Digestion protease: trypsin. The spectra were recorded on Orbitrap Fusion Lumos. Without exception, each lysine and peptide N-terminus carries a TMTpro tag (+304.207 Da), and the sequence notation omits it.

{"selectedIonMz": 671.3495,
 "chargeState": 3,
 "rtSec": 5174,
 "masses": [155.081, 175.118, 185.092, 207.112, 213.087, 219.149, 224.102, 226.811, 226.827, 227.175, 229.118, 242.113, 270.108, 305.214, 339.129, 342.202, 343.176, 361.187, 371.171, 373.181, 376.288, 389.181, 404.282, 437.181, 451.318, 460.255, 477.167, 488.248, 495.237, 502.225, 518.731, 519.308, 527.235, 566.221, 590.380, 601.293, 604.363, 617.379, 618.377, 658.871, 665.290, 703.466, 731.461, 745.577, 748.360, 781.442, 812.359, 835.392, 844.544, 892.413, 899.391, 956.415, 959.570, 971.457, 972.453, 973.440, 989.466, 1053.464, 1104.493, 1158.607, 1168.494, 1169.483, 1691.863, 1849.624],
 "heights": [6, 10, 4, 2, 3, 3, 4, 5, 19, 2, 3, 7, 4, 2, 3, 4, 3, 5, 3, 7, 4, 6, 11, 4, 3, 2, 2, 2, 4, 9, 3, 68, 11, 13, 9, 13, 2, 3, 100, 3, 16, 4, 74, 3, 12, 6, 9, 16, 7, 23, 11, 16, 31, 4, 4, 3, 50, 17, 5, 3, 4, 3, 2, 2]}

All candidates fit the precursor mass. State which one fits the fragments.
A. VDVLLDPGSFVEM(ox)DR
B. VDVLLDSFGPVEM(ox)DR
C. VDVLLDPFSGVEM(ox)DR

The answer is VDVLLDPGSFVEM(ox)DR, option A.

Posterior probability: 99%
Peak labels:
mz,ion
175.118,y1
437.181,y3
566.221,y4
665.290,y5
812.359,y6
899.391,y7
956.415,y8
1053.464,y9
527.235,y9++
1168.494,y10
404.282,b1
519.308,b2
618.377,b3
731.461,b4
844.544,b5
959.570,b6
373.181,y3-CH4SO
502.225,y4-CH4SO
601.293,y5-CH4SO
748.360,y6-CH4SO
835.392,y7-CH4SO
892.413,y8-CH4SO
989.466,y9-CH4SO
495.237,y9-CH4SO++
1104.493,y10-CH4SO
376.288,a1
590.380,a3
703.466,a4
155.081,internal-PG
185.092,internal-DP-CO
213.087,internal-DP
224.102,internal-PGS-H2O
227.175,internal-LL
229.118,internal-LD
242.113,internal-PGS
270.108,internal-DPG
342.202,internal-LLD
389.181,internal-PGSF
488.248,internal-PGSFV
305.214,cleaved tag